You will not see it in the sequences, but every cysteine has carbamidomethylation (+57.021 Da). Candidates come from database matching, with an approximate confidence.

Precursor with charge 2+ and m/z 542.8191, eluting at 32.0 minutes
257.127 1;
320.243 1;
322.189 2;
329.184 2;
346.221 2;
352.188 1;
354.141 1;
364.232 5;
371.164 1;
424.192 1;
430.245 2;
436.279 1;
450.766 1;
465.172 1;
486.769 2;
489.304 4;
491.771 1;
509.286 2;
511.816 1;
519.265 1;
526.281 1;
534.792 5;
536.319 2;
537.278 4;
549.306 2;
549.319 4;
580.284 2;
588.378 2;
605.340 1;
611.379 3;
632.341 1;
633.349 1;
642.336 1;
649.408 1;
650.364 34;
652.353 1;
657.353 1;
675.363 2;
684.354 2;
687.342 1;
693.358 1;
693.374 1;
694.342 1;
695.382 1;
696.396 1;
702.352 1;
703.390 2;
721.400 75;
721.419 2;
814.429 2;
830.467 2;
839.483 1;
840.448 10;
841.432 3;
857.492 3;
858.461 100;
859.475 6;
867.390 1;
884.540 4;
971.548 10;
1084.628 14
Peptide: IIHATNIFR
Confidence: almost certain, 99%
Competing matches: none
Modifications: none | Elemental formula: C50H81N15O12 | Share of listed intensity explained: 76% | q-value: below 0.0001 | Protein match: Large ribosomal subunit assembly factor BipA (typA, A0A3M7TIZ1) | Location: 24-32 | Taxon: Chryseobacterium nematophagum | Precursor neutral mass: 1083.624 Da
Peak identities: y_2 = 322.189, y_4 = 549.319, y_6 = 721.400, y_7 = 858.461, y_8 = 971.548, b_3 = 364.232, b_5 = 536.319, b_6 = 650.364, y_6-H2O = 703.390, y_7-H2O = 840.448, y_7-NH3 = 841.432, b_3-H2O = 346.221, precursor = 1084.628, int TNI = 329.184, int HATN = 424.192

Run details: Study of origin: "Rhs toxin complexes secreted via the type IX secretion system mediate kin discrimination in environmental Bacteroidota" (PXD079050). organism=Chryseobacterium nematophagum. The sample: material: culture supernatant (secreted proteins); time: overnight culture; extract: TCA precipitation. Enzyme: trypsin. Spectra were acquired on timsTOF HT.